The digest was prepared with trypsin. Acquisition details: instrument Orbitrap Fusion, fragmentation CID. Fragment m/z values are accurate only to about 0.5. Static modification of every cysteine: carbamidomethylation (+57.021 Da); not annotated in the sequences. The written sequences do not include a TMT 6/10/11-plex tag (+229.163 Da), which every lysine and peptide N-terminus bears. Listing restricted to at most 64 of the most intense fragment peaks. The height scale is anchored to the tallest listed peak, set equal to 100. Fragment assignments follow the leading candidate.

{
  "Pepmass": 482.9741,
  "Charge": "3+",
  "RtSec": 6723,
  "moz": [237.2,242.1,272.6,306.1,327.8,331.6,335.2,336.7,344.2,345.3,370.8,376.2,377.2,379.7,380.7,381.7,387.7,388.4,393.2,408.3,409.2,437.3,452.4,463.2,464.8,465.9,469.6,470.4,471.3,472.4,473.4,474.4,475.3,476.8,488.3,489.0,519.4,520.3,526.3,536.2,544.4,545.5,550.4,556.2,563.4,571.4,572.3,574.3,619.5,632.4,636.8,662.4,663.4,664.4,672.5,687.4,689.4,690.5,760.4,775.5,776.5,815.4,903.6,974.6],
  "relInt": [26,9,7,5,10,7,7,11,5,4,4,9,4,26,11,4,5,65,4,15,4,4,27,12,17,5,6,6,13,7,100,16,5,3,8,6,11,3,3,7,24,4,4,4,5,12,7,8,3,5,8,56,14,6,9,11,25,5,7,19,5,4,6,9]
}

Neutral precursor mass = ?
With 1.00728 as the proton mass, (m/z − 1.00728) × 3 = 1445.900 Da.

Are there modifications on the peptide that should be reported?
No modification to report.

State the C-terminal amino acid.
It is lysine (K).

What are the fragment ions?
mz,ion
376.2,y1 +K
473.4,y2 +P
237.2,y2(2+)
544.4,y3 +A
672.5,y4 +Q
336.7,y4(2+)
563.4,b3 +GIY
662.4,b4 +V
775.5,b5 +I
388.4,b5(2+)
903.6,b6 +Q
452.4,b6(2+)
974.6,b7 +A
488.3,b7(2+)
474.4,y2 M+1
545.5,y3 M+1
663.4,b4 M+1
776.5,b5 M+1

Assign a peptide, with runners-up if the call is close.
* GIYVIQAPK (99%)

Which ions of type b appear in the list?
b3, b4, b5, b6 and b7.

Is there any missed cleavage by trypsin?
No missed cleavages.

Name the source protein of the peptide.
E3 ubiquitin-protein ligase RNF213 (RNF213, Q63HN8), residues 1544 to 1552.

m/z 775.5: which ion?
Peak m/z 775.5 -> b5: the first 5 residues (GIYVI), charge 1+.